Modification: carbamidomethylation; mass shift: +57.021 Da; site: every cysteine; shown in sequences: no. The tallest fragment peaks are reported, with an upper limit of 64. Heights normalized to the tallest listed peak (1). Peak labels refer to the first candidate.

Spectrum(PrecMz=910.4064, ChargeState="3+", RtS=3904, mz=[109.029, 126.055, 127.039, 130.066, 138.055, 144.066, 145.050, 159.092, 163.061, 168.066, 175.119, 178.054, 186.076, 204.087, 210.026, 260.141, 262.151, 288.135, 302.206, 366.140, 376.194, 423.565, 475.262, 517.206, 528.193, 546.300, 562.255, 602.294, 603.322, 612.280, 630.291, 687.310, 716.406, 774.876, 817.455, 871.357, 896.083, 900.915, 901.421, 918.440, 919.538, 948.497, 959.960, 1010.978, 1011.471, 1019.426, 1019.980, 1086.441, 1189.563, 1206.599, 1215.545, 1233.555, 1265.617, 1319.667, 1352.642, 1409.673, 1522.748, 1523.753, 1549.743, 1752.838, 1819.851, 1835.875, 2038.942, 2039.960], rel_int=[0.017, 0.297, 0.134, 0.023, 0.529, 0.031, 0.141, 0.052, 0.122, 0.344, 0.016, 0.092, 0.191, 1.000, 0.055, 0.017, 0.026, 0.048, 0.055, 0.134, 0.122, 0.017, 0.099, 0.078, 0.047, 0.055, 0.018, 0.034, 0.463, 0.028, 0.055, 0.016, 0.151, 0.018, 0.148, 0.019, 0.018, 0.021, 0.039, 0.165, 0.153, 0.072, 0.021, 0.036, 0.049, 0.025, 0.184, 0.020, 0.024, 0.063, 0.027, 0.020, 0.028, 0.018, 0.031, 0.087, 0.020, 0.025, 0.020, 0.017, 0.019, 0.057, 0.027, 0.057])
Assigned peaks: [(175.119, "y1 +R"), (262.151, "y2 +S"), (376.194, "y3 +N"), (475.262, "y4 +V"), (546.300, "y5 +A"), (603.322, "y6 +G"), (716.406, "y7 +I"), (817.455, "y8 +T"), (948.497, "y9 +M"), (1206.599, "y12 +GSN"), (1319.667, "y13 +L"), (774.876, "y15++ +ND"), (288.135, "b2 +WT"), (517.206, "b4 +ND"), (630.291, "b5 +L"), (687.310, "b6 +G"), (1019.426, "b9 +SNM"), (1233.555, "b11 +TI"), (1189.563, "y12-NH3"), (612.280, "b5-H2O"), (871.357, "b8-NH3"), (1215.545, "b11-H2O"), (260.141, "a2"), (602.294, "a5"), (138.055, "HexNAc fragment oxonium"), (144.066, "HexNAc fragment oxonium"), (168.066, "HexNAc-2H2O oxonium"), (186.076, "HexNAc-H2O oxonium"), (204.087, "HexNAc oxonium"), (366.140, "HexHexNAc oxonium"), (528.193, "Hex2HexNAc oxonium"), (918.440, "Y0++"), (1019.980, "Y1++"), (1835.875, "Y0"), (2038.942, "Y1"), (159.092, "Imm-W"), (2039.960, "Y1 iso1")]
Best candidate: WTNDLGSN(HexNAc2Hex3)MTIGAVNSR via the M+1 peak
Confidence: 0.90
Modifications: an N-glycan of composition HexNAc2Hex3 on N8; Calculated mass: 2727.1804 Da; Intensity explained: 74%; Backbone bonds with an ion: 13 of 16; From protein: Avidin (AVD, P02701); Residues: 34-50; Protein's organism: Gallus gallus; Order taken from the database: W1-T2, N3-D4, S7-N8

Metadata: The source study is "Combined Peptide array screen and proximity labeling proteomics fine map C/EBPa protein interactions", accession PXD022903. The sample originates from Homo sapiens. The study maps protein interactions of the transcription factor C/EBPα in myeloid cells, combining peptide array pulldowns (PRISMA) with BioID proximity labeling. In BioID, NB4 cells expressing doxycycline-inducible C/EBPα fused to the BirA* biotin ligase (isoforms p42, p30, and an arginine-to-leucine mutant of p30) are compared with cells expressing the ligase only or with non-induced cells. Sample details: strain: NB4; material: cells; extract: neutravidin pulldown of biotinylated proteins; method: BioID, label-free DDA, Q Exactive HF-X. Enzyme: trypsin. Fragmentation: HCD.